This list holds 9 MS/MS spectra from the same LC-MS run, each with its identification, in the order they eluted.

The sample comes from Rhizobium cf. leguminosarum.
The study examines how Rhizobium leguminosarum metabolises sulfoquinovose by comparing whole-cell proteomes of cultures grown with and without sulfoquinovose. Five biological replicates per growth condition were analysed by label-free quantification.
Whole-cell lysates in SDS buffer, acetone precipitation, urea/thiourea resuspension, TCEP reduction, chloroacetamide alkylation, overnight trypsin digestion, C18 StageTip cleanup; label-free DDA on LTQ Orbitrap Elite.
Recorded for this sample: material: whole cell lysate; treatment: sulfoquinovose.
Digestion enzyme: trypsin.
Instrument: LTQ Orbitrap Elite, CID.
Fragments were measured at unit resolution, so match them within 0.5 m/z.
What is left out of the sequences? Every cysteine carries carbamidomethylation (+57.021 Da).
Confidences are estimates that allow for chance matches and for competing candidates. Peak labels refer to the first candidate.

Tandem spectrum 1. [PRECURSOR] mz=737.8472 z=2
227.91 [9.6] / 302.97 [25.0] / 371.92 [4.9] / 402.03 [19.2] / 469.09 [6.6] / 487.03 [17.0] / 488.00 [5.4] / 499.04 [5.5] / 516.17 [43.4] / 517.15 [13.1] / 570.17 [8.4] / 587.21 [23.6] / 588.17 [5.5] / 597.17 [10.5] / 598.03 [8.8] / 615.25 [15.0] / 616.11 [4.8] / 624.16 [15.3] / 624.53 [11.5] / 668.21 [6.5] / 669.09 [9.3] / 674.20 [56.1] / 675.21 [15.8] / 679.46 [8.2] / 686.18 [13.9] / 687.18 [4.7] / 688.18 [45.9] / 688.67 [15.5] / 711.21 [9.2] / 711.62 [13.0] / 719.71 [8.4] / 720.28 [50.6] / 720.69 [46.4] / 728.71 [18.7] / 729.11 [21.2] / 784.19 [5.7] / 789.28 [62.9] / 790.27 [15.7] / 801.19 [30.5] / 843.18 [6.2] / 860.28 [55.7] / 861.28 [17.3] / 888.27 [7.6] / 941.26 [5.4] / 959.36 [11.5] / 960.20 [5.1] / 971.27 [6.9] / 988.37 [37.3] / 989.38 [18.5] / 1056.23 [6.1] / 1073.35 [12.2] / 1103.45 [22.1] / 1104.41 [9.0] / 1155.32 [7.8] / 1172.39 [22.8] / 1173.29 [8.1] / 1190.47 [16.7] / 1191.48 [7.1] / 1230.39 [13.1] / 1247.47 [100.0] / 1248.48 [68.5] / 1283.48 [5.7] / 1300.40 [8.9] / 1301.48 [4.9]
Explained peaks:
* 302.97 = y2 +QR
* 402.03 = y3 +V
* 516.17 = y4 +N
* 587.21 = y5 +A
* 674.20 = y6 +S
* 789.28 = y7 +D
* 860.28 = y8 +A
* 988.37 = y9 +Q
* 1103.45 = y10 +D
* 1190.47 = y11 +S
* 1247.47 = y12 +G
* 624.16 = y12++
* 688.18 = y13++ +Q
* 227.91 = b2 +VQ
* 371.92 = b4 +GS
* 487.03 = b5 +D
* 615.25 = b6 +Q
* 686.18 = b7 +A
* 801.19 = b8 +D
* 888.27 = b9 +S
* 959.36 = b10 +A
* 1073.35 = b11 +N
* 1172.39 = b12 +V
* 1300.40 = b13 +Q
* 570.17 = y5-NH3
* 971.27 = y9-NH3
* 1230.39 = y12-NH3
* 469.09 = b5-H2O
* 597.17 = b6-H2O
* 668.21 = b7-H2O
* 669.09 = b7-NH3
* 784.19 = b8-NH3
* 941.26 = b10-H2O
* 1056.23 = b11-NH3
* 1155.32 = b12-NH3
* 1283.48 = b13-NH3
* 728.71 = prec-H2O++
* 488.00 = b5 M+1
* 517.15 = y4 M+1
* 588.17 = y5 M+1
* 616.11 = b6 M+1
* 675.21 = y6 M+1
* 687.18 = b7 M+1
* 790.27 = y7 M+1
* 861.28 = y8 M+1
* 960.20 = b10 M+1
* 989.38 = y9 M+1
* 1104.41 = y10 M+1
* 1173.29 = b12 M+1
* 1191.48 = y11 M+1
* 1248.48 = y12 M+1
* 1301.48 = b13 M+1
ID: VQGSDQADSANVQR 99%
Molecular formula: C57H95N21O25
Precursor mass error: -0.6 ppm
Intensity explained: 83%
Observed mass: 1473.680 Da
Stretches of unproven order: none

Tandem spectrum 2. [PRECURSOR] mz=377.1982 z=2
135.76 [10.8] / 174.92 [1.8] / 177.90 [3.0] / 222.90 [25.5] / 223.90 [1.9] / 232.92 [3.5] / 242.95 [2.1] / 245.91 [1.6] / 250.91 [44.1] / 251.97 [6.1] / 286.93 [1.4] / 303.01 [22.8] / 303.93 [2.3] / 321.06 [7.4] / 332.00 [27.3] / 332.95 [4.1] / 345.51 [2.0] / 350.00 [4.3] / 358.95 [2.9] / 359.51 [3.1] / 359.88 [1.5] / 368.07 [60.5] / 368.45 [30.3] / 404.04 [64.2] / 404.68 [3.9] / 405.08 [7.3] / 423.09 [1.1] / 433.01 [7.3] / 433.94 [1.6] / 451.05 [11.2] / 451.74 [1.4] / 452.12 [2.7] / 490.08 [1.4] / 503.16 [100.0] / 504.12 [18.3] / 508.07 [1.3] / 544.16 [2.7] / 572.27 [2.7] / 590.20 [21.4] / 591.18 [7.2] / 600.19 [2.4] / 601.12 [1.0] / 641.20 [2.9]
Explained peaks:
* 303.01 = y3 +GAR
* 404.04 = y4 +T
* 503.16 = y5 +V
* 590.20 = y6 +S
* 250.91 = b2 +YS
* 350.00 = b3 +V
* 451.05 = b4 +T
* 508.07 = b5 +G
* 572.27 = y6-H2O
* 232.92 = b2-H2O
* 332.00 = b3-H2O
* 433.01 = b4-H2O
* 222.90 = a2
* 368.07 = prec-H2O++
* 433.94 = b4-H2O M+1
* 504.12 = y5 M+1
* 591.18 = y6 M+1
ID: YSVTGAR 99%
Molecular formula: C32H52N10O11
Precursor mass error: +0.2 ppm
Intensity explained: 79%
Observed mass: 752.382 Da
Stretches of unproven order: A6-R7

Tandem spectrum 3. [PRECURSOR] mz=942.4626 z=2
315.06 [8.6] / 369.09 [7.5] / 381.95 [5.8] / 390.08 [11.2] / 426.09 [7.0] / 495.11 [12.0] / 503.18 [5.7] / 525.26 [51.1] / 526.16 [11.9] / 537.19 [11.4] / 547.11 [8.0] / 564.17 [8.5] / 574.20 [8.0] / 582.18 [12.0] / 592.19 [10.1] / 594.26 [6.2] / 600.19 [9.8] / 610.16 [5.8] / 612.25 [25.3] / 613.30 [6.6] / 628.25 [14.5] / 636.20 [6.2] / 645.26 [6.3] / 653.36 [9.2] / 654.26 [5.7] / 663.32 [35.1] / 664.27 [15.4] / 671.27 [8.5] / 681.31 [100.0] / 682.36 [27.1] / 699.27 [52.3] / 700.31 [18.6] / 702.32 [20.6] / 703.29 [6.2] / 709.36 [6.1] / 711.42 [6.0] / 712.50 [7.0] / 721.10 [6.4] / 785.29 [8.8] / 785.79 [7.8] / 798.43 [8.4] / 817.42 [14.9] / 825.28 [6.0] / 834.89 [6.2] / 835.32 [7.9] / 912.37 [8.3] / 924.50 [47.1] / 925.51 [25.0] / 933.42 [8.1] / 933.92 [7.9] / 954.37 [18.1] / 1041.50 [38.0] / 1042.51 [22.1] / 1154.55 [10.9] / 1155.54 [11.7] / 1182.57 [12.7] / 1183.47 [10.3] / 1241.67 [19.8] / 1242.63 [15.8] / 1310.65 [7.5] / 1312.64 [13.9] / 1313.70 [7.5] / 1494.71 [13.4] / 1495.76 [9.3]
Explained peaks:
* 390.08 = y3 +SQR
* 503.18 = y4 +I
* 574.20 = y5 +A
* 817.42 = y7 +DQ
* 954.37 = y8 +H
* 1041.50 = y9 +S
* 1154.55 = y10 +L
* 1241.67 = y11 +S
* 1312.64 = y12 +A
* 721.10 = y13++ +Q
* 785.29 = y14++ +E
* 834.89 = y15++ +V
* 315.06 = b3 +SQV
* 1182.57 = b11
* 1310.65 = b12 +Q
* 1494.71 = b14 +AI
* 426.09 = b4-H2O
* 825.28 = b8-H2O
* 912.37 = b9-H2O
* 525.26 = b10-H2O++
* 702.32 = y6 or a7
* 933.42 = prec-H2O++
* 1042.51 = y9 M+1
* 1183.47 = b11 M+1
* 1242.63 = y11 M+1
* 1313.70 = y12 M+1
* 1495.76 = b14 M+1
ID: SQVEQASLSHDQAISQR 99%
Molecular formula: C76H126N26O30
Precursor mass error: -1.4 ppm
Intensity explained: 39%
Observed mass: 1882.911 Da
Stretches of unproven order: S1-Q2, S15-R17

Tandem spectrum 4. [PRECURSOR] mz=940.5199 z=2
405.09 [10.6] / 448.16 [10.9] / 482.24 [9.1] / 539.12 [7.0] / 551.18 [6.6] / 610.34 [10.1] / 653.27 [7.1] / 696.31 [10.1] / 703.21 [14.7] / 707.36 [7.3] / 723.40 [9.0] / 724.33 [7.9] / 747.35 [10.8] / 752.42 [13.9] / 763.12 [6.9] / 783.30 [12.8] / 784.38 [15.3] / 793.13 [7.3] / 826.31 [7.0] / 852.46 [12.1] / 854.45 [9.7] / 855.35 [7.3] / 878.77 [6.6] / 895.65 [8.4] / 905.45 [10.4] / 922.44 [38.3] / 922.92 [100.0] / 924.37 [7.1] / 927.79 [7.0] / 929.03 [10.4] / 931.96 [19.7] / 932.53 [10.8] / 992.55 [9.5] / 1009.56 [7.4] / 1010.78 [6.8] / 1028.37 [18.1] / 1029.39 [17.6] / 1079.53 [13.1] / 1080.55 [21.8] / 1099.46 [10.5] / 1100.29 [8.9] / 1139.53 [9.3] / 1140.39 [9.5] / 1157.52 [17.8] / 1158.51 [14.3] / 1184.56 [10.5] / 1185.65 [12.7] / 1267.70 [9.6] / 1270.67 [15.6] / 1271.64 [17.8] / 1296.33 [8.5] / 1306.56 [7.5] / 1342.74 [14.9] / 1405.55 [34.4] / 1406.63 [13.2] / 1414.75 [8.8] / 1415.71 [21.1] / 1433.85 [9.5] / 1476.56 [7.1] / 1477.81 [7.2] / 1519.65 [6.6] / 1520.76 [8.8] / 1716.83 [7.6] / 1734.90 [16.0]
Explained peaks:
* 448.16 = y4
* 696.31 = y6 +TF
* 783.30 = y7 +S
* 854.45 = y8 +A
* 1028.37 = y10 +SS
* 1157.52 = y11 +E
* 1270.67 = y12 +I
* 610.34 = b6
* 723.40 = b7 +I
* 852.46 = b8 +E
* 1184.56 = b12
* 1519.65 = b15 +TFS
* 924.37 = y9-NH3
* 1139.53 = y11-H2O
* 1140.39 = y11-NH3
* 922.44 = b9-NH3
* 1009.56 = b10-NH3
* 1079.53 = b11-H2O
* 1080.55 = b11-NH3
* 1267.70 = b13-H2O
* 1414.75 = b14-H2O
* 1415.71 = b14-NH3
* 1716.83 = b17-NH3
* 1158.51 = y11 M+1
ID: LLQALAIESSASTFSTLK 99%
Molecular formula: C84H142N20O28
Precursor mass error: -2.7 ppm
Intensity explained: 37%
Observed mass: 1879.025 Da
Stretches of unproven order: L1-A6, T13-F14, T16-K18

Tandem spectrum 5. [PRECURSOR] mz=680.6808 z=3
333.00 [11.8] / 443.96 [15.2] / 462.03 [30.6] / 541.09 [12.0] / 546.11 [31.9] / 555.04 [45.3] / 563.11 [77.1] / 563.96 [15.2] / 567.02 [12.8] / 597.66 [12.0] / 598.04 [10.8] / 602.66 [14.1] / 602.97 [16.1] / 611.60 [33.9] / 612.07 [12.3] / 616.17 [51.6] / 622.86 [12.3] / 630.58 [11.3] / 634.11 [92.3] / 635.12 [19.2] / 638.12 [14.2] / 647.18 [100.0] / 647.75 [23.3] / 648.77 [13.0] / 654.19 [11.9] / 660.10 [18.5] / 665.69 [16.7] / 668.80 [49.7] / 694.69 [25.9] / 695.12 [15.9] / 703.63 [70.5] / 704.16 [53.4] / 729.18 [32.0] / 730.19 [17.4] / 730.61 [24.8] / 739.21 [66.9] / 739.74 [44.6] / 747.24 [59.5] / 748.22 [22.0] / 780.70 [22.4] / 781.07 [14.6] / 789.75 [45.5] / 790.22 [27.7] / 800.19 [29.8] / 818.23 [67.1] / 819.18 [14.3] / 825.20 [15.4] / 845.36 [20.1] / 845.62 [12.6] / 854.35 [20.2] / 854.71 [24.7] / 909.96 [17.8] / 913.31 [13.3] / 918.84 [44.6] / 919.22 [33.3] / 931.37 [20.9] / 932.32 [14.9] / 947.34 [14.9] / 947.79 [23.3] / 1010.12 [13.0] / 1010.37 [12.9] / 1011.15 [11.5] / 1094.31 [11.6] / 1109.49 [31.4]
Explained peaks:
* 333.00 = y3 +EGK
* 462.03 = y4 +E
* 563.11 = y5 +T
* 634.11 = y6 +A
* 747.24 = y7 +L
* 818.23 = y8 +A
* 931.37 = y9 +L
* 825.20 = b7
* 1010.37 = b9 +GQ
* 1109.49 = b10 +V
* 555.04 = b10++
* 611.60 = b11++ +L
* 647.18 = b12++ +A
* 703.63 = b13++ +L
* 739.21 = b14++ +A
* 789.75 = b15++ +T
* 854.35 = b16++ +E
* 918.84 = b17++ +E
* 660.10 = b6-H2O
* 602.66 = b11-H2O++
* 694.69 = b13-H2O++
* 845.36 = b16-H2O++
* 909.96 = b17-H2O++
* 546.11 = b10-H2O++ or y5-NH3
* 947.34 = b18++ or y18-H2O++
* 563.96 = y5 M+1
* 635.12 = y6 M+1
* 748.22 = y7 M+1
* 819.18 = y8 M+1
* 932.32 = y9 M+1
ID: KDFTDAFGQVLALATEEGK 99%
Molecular formula: C91H142N22O31
Precursor mass error: -0.3 ppm
Intensity explained: 60%
Observed mass: 2039.021 Da
Stretches of unproven order: K1-F7, G8-Q9, G18-K19

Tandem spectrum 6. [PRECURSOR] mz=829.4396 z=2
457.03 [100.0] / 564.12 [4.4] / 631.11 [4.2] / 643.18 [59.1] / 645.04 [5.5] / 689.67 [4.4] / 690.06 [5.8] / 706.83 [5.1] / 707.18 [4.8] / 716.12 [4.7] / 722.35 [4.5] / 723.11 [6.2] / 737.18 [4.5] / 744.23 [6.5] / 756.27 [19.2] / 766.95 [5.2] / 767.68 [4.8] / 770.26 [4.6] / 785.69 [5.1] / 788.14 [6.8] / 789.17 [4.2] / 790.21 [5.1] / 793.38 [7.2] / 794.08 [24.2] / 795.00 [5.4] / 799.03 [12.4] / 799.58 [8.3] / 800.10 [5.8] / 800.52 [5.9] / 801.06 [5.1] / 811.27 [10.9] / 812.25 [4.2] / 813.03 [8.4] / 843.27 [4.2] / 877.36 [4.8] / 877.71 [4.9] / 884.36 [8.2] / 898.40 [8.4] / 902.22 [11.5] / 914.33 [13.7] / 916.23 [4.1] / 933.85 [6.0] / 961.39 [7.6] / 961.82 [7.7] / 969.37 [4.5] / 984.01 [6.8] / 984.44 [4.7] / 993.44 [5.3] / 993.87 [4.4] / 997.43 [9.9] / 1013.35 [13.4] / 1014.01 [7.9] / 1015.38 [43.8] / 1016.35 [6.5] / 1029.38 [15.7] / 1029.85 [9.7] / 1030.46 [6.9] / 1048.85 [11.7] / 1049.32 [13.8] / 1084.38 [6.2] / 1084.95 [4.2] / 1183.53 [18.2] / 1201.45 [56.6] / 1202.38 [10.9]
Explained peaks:
* 457.03 = y4
* 643.18 = y5 +W
* 756.27 = y6 +L
* 914.33 = y8 +SA
* 1013.35 = y9 +V
* 737.18 = y13++
* 794.08 = y14++ +I
* 744.23 = b7
* 902.22 = b9 +SA
* 1015.38 = b10 +L
* 1201.45 = b11 +W
* 884.36 = b9-H2O
* 997.43 = b10-H2O
* 1183.53 = b11-H2O
* 1016.35 = b10 M+1
* 1202.38 = b11 M+1
ID: AILSEMVSALWPANR 99%
Molecular formula: C74H120N20O21S
Precursor mass error: -0.7 ppm
Intensity explained: 57%
Observed mass: 1656.865 Da
Stretches of unproven order: L3-M6, S8-A9, P12-R15

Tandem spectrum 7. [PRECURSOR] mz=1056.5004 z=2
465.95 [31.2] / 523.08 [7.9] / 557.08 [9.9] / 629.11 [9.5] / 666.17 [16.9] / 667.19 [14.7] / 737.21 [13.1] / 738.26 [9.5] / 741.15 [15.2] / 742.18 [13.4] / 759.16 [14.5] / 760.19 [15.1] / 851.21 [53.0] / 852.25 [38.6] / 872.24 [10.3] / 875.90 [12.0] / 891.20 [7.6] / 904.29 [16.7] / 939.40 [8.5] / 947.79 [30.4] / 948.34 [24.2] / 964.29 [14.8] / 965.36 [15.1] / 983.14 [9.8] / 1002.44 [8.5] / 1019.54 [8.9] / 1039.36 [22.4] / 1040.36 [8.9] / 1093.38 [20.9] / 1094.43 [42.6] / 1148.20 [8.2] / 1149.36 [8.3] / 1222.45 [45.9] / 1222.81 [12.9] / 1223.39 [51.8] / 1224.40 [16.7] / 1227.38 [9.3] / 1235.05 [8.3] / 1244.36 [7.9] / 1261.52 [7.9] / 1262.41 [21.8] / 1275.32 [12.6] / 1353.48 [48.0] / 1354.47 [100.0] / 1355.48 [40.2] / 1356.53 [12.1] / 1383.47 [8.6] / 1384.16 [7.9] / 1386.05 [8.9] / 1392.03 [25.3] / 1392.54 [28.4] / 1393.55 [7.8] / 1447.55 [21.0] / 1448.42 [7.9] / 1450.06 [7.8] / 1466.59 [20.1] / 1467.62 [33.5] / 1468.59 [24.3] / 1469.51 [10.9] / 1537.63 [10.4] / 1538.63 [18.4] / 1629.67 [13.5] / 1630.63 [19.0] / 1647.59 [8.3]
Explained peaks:
* 465.95 = y4
* 666.17 = y6 +SI
* 737.21 = y7 +A
* 851.21 = y8 +N
* 964.29 = y9 +I
* 1093.38 = y10 +E
* 1222.45 = y11 +E
* 1353.48 = y12 +M
* 1466.59 = y13 +I
* 1537.63 = y14 +A
* 947.79 = y18++
* 759.16 = b8
* 1148.20 = b11 +MEE
* 1261.52 = b12 +I
* 557.08 = b6-H2O
* 629.11 = b7-NH3
* 741.15 = b8-H2O
* 872.24 = b9-H2O
* 1244.36 = b12-NH3
* 1629.67 = b16-NH3
ID: FASGPDAIMEEINASIGFDK 99%
Molecular formula: C93H142N22O32S
Precursor mass error: -0.9 ppm
Intensity explained: 33%
Observed mass: 2110.986 Da
Stretches of unproven order: F1-A2, S3-D6, S15-I16, G17-K20

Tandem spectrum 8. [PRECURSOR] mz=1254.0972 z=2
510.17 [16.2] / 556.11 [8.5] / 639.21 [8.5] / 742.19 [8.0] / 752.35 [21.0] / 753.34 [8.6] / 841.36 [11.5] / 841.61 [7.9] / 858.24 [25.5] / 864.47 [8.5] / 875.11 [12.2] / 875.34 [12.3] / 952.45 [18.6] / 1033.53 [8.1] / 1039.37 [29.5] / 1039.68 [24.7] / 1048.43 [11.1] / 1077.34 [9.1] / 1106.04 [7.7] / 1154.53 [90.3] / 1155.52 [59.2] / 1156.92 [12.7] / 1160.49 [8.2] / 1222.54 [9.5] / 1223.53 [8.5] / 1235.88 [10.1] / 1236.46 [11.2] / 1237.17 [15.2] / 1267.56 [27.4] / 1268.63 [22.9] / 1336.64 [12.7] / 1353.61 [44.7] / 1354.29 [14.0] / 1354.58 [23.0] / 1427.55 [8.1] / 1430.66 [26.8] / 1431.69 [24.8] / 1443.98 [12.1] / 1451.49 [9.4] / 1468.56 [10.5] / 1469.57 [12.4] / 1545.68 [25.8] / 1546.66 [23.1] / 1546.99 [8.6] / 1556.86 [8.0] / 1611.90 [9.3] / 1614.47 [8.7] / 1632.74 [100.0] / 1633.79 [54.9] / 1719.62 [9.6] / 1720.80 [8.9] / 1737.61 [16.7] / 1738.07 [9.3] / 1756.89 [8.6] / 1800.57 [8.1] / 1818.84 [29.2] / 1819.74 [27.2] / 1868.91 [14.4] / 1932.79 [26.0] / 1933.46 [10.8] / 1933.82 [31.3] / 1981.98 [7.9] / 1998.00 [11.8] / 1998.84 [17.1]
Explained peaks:
* 510.17 = y4
* 639.21 = y5 +E
* 752.35 = y6 +L
* 952.45 = y8 +SI
* 1154.53 = y10 +DS
* 1267.56 = y11 +I
* 1430.66 = y12 +Y
* 1545.68 = y13 +D
* 1632.74 = y14 +S
* 1818.84 = y15 +W
* 1932.79 = y16 +N
* 1048.43 = y17++ +Y
* 875.34 = b7
* 1077.34 = b9 +SD
* 1353.61 = b11 +YI
* 1468.56 = b12 +D
* 1868.91 = b16
* 1998.00 = b17 +E
* 1222.54 = b10-H2O
* 1336.64 = b11-NH3
* 753.34 = y6 M+1
* 1155.52 = y10 M+1
* 1268.63 = y11 M+1
* 1431.69 = y12 M+1
* 1546.66 = y13 M+1
* 1633.79 = y14 M+1
* 1819.74 = y15 M+1
* 1998.84 = b17 M+1
ID: VVNVYNWSDYIDSSILEDFTK 99%
Molecular formula: C115H167N25O38
Precursor mass error: -4.2 ppm
Intensity explained: 63%
Observed mass: 2506.180 Da
Stretches of unproven order: V1-V4, S14-I15, D18-K21

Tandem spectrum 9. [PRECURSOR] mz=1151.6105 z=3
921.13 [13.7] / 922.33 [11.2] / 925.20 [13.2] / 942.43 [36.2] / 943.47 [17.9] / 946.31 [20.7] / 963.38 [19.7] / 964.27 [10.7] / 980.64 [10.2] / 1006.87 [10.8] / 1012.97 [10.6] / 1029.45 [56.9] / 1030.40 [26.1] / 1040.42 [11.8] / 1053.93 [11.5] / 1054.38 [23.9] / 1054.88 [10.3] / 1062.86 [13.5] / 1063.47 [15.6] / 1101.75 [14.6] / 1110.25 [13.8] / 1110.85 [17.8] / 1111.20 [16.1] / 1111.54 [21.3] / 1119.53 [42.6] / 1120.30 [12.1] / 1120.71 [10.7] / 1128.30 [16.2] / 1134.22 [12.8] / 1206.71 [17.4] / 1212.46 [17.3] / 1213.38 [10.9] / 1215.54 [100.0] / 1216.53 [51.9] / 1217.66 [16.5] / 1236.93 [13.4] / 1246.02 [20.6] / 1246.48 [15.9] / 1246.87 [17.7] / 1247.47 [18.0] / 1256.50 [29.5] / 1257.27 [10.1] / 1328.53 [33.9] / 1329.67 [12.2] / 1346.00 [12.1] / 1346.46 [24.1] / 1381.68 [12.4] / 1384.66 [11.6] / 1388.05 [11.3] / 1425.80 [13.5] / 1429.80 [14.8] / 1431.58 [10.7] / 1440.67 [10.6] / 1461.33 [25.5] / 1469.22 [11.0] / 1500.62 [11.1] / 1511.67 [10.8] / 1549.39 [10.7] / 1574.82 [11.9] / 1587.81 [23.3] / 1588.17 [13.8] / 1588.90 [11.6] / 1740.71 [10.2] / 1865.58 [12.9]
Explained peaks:
* 942.43 = y10
* 1029.45 = y11 +S
* 1215.54 = y12 +W
* 1328.53 = y13 +I
* 1429.80 = y14 +T
* 1587.81 = y16 +GT
* 1246.02 = y24++
* 1549.39 = y29++
* 963.38 = b8
* 1062.86 = b19++
* 1119.53 = b20++ +I
* 1212.46 = b21++ +W
* 1256.50 = b22++ +S
* 1574.82 = b29++
* 946.31 = b8-NH3
* 1053.93 = b19-H2O++
* 943.47 = y10 M+1
* 964.27 = b8 M+1
* 1030.40 = y11 M+1
* 1216.53 = y12 M+1
* 1329.67 = y13 M+1
ID: QKVESDYLPLYDLMGLGTTIWSPLASGVLTGK 90%
Molecular formula: C158H250N36O48S
Precursor mass error: +4.3 ppm
Intensity explained: 49%
Observed mass: 3451.810 Da
Stretches of unproven order: Q1-V3, E4-L8, P9-L16, G17-T18, P23-L29, T30-K32